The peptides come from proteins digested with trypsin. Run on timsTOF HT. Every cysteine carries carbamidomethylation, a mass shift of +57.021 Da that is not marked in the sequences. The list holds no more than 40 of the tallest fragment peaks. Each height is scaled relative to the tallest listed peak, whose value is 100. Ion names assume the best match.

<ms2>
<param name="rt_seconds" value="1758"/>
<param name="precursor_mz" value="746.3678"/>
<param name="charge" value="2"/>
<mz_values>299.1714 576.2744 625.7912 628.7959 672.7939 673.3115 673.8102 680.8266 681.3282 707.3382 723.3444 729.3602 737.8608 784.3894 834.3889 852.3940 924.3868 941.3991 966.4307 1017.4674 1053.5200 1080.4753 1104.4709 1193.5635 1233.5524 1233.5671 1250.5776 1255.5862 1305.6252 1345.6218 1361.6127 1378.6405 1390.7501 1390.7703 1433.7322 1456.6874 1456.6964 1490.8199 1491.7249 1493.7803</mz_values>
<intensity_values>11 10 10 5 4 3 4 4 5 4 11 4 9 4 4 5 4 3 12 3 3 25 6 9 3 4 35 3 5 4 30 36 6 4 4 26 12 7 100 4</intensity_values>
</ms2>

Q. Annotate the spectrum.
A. 576.2744: y4, 723.3444: y5, 852.3940: y6, 966.4307: y7, 1080.4753: y8, 1193.5635: y9, 1250.5776: y10, 625.7912: y10^2, 1378.6405: y11, 299.1714: b3, 1053.5200: b9, 1345.6218: b11, 673.3115: b11^2, 834.3889: y6-H2O, 1233.5524: y10-NH3, 1361.6127: y11-NH3, 680.8266: y11-H2O^2, 737.8608: parent-NH3^2, 1491.7249: parent, 673.8102: b11^2 iso1, 681.3282: y11-H2O^2 iso1

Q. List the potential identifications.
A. IQGLNNEFHQ(deam)YK (0.95)

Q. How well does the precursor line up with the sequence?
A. We calculate m/z 746.3650, so the error is +3.8 ppm.

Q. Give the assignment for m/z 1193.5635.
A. The signal at m/z 1193.5635 is annotated y9: the last 9 residues (LNNEFHQYK), charge 1+.

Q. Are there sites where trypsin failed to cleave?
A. None.

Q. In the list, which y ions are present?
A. y4, y5, y6, y7, y8, y9, y10 and y11.